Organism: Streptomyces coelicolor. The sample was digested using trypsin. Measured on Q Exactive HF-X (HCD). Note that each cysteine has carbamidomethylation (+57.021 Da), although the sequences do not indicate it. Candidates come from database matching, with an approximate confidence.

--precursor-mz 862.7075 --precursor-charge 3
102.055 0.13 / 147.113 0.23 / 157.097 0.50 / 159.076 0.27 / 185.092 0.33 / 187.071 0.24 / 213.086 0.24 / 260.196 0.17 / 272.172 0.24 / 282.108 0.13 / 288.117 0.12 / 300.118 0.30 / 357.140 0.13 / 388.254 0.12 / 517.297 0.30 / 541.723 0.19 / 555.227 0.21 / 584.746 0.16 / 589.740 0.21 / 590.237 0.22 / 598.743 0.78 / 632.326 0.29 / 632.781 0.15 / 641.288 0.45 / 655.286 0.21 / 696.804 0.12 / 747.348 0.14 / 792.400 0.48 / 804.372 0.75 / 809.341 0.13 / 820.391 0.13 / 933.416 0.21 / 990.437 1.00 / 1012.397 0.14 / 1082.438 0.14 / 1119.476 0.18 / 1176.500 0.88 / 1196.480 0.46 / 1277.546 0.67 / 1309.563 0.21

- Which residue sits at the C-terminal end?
  The residue is lysine (K).

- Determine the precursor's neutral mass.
  The expression (m/z − 1.00728) × 3 evaluates to 2585.101 Da.

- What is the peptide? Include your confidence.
  1. SPDGSVEHTGDNITGEGEGDDEQIK 0.99

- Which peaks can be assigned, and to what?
  m/z 102.055: Imm-E
m/z 147.113: y1
m/z 157.097: a2
m/z 159.076: int TG
m/z 185.092: b2
m/z 187.071: int GE
m/z 213.086: int PD
m/z 260.196: y2
m/z 282.108: b3-H2O
m/z 288.117: int TGE
m/z 300.118: b3
m/z 357.140: b4
m/z 388.254: y3
m/z 517.297: y4
m/z 541.723: b11²⁺
m/z 589.740: b12-H2O²⁺
m/z 590.237: b12-H2O²⁺ isotope
m/z 598.743: b12²⁺
m/z 632.326: y5
m/z 655.286: b13²⁺
m/z 696.804: b14-H2O²⁺
m/z 747.348: y6
m/z 804.372: y7
m/z 809.341: b8
m/z 933.416: y8
m/z 990.437: y9
m/z 1082.438: b11
m/z 1119.476: y10
m/z 1176.500: y11
m/z 1196.480: b12
m/z 1277.546: y12
m/z 1309.563: b13

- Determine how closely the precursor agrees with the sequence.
  Error in ppm: +0.2 (calculated m/z 862.7073).